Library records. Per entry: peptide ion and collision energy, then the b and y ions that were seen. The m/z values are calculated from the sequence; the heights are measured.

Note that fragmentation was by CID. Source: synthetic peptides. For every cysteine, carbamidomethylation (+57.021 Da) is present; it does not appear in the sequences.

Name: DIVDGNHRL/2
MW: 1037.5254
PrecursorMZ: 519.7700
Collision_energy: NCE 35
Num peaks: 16
229.118 34 b2
288.203 4 y2
298.667 7 y5^2
328.187 9 b3
356.180 40 y6^2
405.714 100 y7^2
425.262 4 y3
443.214 4 b4
454.223 76 b8^2
462.257 21 y8^2
539.305 4 y4
596.326 19 y5
711.353 79 y6
751.337 1 b7
810.422 22 y7
907.438 3 b8

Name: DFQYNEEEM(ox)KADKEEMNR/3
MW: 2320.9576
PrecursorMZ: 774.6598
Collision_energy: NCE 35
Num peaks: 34
263.103 4 b2
391.161 6 b3
403.695 5 y6^2
420.202 4 y3
461.208 3 y7^2
496.727 3 y8^2
549.245 6 y4
554.225 5 b4
560.774 3 y9^2
634.292 8 y10^2
665.766 19 b10^2
668.267 4 b5
678.288 11 y5
698.813 16 y11^2
701.285 5 b11^2
758.798 8 b12^2
763.335 13 y12^2
797.310 4 b6
806.383 9 y6
827.856 8 y13^2
884.877 52 y14^2
887.367 5 b14^2
921.409 4 y7
926.353 4 b7
951.889 3 b15^2
966.409 100 y15^2
992.447 3 y8
1017.409 3 b16^2
1030.438 30 y16^2
1055.395 3 b8
1074.430 5 b17^2
1120.542 1 y9
1401.563 4 b11
1516.590 4 b12

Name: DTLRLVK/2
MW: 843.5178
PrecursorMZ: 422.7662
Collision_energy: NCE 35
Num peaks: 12
147.113 14 y1
217.082 3 b2
246.181 3 y2
300.179 3 b5^2
314.729 4 y5^2
359.265 3 y3
365.253 100 y6^2
486.267 6 b4
515.366 6 y4
599.351 14 b5
628.450 12 y5
698.420 65 b6

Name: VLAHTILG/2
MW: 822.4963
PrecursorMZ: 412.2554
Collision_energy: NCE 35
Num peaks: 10
189.123 24 y2
213.160 7 b2
318.197 5 b6^2
374.739 100 b7^2
403.255 9 y4
421.256 1 b4
611.351 18 y6
635.388 65 b6
724.435 2 y7
748.472 9 b7

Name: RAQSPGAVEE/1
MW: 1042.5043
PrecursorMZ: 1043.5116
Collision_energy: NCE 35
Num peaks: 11
356.204 2 b3
443.236 7 b4
540.289 4 b5
597.310 3 b6
601.283 15 y6
668.347 4 b7
688.315 5 y7
767.416 10 b8
816.373 1 y8
887.411 3 y9
896.458 100 b9